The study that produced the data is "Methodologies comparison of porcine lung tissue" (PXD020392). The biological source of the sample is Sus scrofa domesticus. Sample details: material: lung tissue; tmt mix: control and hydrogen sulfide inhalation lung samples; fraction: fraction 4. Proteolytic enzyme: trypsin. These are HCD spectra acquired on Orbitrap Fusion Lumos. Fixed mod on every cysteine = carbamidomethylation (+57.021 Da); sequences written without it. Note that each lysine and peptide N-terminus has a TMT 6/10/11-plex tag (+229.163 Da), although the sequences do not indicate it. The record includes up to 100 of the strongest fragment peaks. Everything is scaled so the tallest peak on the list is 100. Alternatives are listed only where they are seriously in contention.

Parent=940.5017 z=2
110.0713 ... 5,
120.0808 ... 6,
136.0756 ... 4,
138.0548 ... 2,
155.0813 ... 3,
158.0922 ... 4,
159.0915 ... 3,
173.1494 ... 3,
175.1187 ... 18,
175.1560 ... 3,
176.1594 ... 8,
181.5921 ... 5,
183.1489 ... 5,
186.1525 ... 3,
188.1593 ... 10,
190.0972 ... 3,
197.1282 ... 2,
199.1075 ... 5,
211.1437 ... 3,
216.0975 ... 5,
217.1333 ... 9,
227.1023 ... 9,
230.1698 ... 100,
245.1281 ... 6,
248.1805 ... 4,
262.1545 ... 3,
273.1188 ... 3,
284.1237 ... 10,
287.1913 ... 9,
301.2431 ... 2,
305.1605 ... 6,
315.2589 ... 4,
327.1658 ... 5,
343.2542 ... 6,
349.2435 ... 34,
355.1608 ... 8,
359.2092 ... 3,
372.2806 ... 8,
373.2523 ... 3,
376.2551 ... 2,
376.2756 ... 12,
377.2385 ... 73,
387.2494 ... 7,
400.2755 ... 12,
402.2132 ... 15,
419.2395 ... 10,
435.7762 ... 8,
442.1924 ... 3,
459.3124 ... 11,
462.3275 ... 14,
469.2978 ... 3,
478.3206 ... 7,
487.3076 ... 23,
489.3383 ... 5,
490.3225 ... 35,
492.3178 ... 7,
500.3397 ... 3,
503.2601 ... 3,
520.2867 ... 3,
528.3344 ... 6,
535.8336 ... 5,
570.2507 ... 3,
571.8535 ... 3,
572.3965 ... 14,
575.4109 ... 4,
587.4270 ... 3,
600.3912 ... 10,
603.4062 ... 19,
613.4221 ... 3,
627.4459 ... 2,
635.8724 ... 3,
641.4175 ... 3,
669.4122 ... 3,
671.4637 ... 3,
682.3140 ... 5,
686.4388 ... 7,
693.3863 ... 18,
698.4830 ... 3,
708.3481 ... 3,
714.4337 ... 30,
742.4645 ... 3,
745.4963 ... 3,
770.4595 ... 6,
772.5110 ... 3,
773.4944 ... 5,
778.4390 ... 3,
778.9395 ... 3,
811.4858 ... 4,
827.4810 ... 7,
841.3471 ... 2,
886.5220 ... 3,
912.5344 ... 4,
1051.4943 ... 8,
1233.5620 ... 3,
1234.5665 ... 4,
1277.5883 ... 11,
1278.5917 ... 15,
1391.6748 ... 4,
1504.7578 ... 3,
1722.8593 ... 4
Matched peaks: y1 +R = 175.1187, y3 +PF = 419.2395, y4 +T = 520.2867, y6 +GM = 708.3481, y10 = 1051.4943, y12 +PE = 1277.5883, b1 +F = 377.2385, b2 +I = 490.3225, b3 +L = 603.4062, b6 +PEG = 886.5220, y1-NH3 = 158.0922, y2-NH3 = 305.1605, y3-NH3 = 402.2132, y4-NH3 = 503.2601, b5-H2O = 811.4858, a1 = 349.2435, a2 = 462.3275, a3 = 575.4109, int. GAS = 216.0975, int. SQG = 273.1188, int. PEG = 284.1237, int. PEGA = 355.1608, int. PEGAS = 442.1924, int. PEGASQ = 570.2507, imm F = 120.0808, whole tag = 230.1698, y12 isotope = 1278.5917
Leading candidate: FILPEGASQGMTPFR (0.99)
Modifications: only the fixed ones | Theoretical neutral mass: 1878.9865 Da | Mass error: +1.3 ppm | Bonds covered: 9 of 14